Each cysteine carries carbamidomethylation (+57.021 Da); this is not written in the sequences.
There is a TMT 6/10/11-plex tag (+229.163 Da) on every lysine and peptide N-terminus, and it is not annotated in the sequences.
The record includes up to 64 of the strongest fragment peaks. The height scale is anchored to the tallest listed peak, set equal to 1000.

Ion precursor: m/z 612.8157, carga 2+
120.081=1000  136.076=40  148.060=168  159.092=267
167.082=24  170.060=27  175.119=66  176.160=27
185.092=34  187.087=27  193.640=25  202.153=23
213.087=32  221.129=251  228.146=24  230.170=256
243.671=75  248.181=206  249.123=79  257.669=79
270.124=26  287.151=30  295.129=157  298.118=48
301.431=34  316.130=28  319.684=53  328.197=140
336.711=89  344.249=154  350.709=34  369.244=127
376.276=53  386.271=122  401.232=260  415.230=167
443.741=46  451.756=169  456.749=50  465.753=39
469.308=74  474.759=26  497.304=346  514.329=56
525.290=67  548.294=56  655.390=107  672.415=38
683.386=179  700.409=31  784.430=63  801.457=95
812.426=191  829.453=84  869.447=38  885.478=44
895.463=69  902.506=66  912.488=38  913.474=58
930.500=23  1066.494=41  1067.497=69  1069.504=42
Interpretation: RQWETFE, 99%
Elemental formula: C53[13C]4H82N13[15N]O16 | Share of listed intensity explained: 59% | Bonds covered: 6 of 6 | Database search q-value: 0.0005 | Observed mass: 1223.617 Da
Identified fragments: Imm-F (120.081), b2-NH3 (497.304), Imm-W (159.092), intact tag (230.170), int TF-CO (221.129), b4-NH3 (812.426), b3-NH3 (683.386), y1 (148.060), b4²⁺ (415.230), y2 (295.129), b1 (386.271), a4 (801.457), b4 (829.453), int TF (249.123), a5 (902.506), b5-NH3 (913.474), b2 (514.329), b5-H2O²⁺ (456.749), int WE-H2O (298.118), b5²⁺ (465.753), b5-H2O (912.488), a3 (672.415), b3 (700.409), int WE (316.130), b5 (930.500)

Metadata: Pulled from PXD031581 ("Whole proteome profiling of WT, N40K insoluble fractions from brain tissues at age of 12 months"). Species of origin: Mus musculus. Sample conditions: run type: fraction series; material: hippocampus; time: 12 months of age; extract: RIPA-insoluble fraction (8 M urea, 2% SDS); tmt mix: wild type and N40K transgenic; fraction: 33. Digestion protease: trypsin. MS/MS on Q Exactive HF, fragmentation by HCD.